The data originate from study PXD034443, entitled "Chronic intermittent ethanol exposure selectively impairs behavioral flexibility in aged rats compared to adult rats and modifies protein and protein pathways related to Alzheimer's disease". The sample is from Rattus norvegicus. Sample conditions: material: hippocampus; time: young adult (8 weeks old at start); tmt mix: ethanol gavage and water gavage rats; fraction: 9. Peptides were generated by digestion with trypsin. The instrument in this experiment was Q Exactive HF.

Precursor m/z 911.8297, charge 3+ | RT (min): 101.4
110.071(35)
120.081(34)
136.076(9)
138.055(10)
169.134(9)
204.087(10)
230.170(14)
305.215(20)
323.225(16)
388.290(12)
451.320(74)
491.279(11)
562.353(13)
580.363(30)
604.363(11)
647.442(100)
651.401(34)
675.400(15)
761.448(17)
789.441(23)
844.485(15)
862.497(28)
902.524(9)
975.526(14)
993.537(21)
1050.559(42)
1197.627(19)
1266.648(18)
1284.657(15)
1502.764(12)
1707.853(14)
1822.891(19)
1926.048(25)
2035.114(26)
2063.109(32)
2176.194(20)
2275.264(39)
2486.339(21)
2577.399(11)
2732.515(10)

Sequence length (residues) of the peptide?
A total of 19 residues.

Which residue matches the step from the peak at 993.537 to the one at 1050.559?
The difference is 57.022, which corresponds to glycine (G), residue mass 57.021.

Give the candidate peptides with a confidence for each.
(+304.21)-LTNQTMGFSFAVEQDIPVK(+304.21)
P(correct): 99%

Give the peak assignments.
451.320 → y1
647.442 → y3
761.448 → b4
862.497 → b5
993.537 → b6
1050.559 → b7
1197.627 → b8
1284.657 → b9
1502.764 → b11
844.485 → b5-H2O
975.526 → b6-H2O
1266.648 → b9-H2O
120.081 → imm F
305.215 → intact tag

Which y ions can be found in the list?
y1 and y3.